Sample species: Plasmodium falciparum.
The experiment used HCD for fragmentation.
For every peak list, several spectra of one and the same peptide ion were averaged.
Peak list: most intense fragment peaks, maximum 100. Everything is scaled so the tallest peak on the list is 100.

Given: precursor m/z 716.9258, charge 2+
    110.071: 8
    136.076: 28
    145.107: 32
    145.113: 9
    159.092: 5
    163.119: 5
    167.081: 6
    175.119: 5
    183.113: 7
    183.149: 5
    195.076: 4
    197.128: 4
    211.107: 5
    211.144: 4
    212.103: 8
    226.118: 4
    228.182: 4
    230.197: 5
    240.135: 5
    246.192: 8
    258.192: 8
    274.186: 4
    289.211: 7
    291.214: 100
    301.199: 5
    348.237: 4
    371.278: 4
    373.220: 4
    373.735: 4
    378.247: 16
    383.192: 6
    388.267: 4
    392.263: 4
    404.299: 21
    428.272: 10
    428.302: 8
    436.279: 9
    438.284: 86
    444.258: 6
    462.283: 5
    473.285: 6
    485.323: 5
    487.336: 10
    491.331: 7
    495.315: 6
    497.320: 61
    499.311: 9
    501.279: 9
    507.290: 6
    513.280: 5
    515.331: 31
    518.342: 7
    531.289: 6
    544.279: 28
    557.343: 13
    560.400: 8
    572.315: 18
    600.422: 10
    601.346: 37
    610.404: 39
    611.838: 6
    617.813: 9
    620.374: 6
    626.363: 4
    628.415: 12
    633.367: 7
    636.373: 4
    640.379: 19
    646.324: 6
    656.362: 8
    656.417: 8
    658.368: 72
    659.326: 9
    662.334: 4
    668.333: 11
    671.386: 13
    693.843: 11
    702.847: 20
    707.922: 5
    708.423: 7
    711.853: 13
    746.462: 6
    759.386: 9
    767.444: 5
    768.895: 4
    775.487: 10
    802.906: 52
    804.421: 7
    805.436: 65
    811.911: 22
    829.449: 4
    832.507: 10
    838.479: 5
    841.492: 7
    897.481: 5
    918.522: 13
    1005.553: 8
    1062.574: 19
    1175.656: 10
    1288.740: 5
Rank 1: [iTRAQ4plex]-LLGSIFGYFK[iTRAQ4plex], probability 0.99
Calculated monoisotopic mass: 1431.8370 Da | Explained intensity: 53% | Bond coverage: 9 of 9
Fragment annotation:
* 136.076 = imm Y
* 145.107 = intact tag
* 230.197 = a1
* 258.192 = b1
* 274.186 = y1-NH3
* 291.214 = y1
* 371.278 = b2
* 428.302 = b3
* 438.284 = y2
* 487.336 = a4
* 497.320 = b4-H2O
* 515.331 = b4
* 600.422 = a5
* 601.346 = y3
* 610.404 = b5-H2O
* 628.415 = b5
* 658.368 = y4
* 707.922 = parent-H2O^2
* 708.423 = parent-H2O^2 iso1
* 775.487 = b6
* 805.436 = y5
* 832.507 = b7
* 918.522 = y6
* 1005.553 = y7
* 1062.574 = y8
* 1175.656 = y9